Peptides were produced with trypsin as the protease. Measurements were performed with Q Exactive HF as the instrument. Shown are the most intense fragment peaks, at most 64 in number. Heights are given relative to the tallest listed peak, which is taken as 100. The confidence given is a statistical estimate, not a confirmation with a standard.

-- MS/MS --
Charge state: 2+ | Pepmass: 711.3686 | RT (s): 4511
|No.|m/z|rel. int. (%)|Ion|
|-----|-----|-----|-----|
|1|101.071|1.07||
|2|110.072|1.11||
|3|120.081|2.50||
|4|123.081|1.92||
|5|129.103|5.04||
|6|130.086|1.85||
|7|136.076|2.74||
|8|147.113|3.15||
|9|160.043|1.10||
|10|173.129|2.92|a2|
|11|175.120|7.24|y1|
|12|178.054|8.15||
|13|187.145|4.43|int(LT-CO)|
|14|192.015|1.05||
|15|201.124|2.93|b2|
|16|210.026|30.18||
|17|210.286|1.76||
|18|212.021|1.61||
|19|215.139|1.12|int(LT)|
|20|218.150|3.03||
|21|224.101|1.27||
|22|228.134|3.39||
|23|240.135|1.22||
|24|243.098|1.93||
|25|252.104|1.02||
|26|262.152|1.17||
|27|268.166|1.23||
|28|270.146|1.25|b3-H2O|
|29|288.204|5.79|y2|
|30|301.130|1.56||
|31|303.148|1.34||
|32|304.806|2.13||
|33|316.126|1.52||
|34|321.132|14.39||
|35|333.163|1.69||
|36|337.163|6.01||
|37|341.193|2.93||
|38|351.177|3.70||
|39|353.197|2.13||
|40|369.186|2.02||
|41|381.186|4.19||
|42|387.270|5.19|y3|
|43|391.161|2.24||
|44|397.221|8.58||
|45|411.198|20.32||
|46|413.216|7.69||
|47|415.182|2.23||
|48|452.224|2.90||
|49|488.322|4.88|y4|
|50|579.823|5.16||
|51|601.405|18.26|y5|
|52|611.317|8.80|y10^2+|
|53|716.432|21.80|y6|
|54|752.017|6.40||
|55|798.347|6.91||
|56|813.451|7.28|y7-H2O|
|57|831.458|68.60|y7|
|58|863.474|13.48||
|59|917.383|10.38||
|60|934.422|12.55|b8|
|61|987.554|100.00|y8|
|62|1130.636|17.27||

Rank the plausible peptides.
1) LSSM(+15.99)K(+27.99)DDLTVLR | 0.90

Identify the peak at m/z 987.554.
At m/z 987.554 the ion is y8, which denotes the last 8 residues (KDDLTVLR), charge 1+.

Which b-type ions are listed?
b2 and b8.